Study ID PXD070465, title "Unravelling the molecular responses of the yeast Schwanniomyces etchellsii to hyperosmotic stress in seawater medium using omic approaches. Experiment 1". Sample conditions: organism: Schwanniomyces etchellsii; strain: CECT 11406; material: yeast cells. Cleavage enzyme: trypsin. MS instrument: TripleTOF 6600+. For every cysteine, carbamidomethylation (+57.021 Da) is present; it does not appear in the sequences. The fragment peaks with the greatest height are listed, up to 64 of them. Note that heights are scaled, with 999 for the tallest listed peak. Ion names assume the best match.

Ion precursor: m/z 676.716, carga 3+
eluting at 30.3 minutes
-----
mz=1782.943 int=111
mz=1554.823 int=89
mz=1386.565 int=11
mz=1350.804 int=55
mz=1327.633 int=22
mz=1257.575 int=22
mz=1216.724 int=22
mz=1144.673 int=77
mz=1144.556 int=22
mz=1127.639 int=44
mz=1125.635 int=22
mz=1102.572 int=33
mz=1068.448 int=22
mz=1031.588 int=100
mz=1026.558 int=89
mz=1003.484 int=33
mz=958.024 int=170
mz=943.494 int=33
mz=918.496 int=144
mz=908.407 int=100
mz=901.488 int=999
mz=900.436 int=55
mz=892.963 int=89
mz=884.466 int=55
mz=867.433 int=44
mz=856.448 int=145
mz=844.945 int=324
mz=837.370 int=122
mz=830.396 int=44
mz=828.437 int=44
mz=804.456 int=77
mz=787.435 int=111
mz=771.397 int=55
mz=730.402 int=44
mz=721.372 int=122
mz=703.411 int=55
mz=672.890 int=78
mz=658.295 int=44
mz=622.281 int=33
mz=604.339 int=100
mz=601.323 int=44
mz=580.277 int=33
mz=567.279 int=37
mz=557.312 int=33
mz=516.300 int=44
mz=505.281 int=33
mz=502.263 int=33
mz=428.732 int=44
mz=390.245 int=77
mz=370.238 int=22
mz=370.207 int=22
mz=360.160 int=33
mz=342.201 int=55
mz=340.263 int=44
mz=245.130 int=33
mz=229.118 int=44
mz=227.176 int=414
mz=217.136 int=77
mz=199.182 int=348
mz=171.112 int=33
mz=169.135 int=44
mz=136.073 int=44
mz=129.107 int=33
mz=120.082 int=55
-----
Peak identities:
y3	390.245
y4	505.281
y5	604.339
y6	703.411
y7	804.456
y8	918.496
y9	1031.588
y9^2	516.300
y10	1144.673
y12^2	672.890
y13^2	730.402
y14^2	787.435
y15^2	844.945
y16^2	901.488
y16^3	601.323
y17^2	958.024
b2	227.176
b3	340.263
b7	771.397
b8	884.466
y10-NH3	1127.639
y16-NH3^2	892.963
b8-NH3	867.433
a2	199.182
internal LD	229.118
internal LLD	342.201
Best hit: ILLDNDSLLLNTVVDSRK, probability 99%
Mods: none
Chemical formula: C88H154N24O30
Monoisotopic mass: 2027.1263 Da
Backbone bonds with an ion: 15 of 17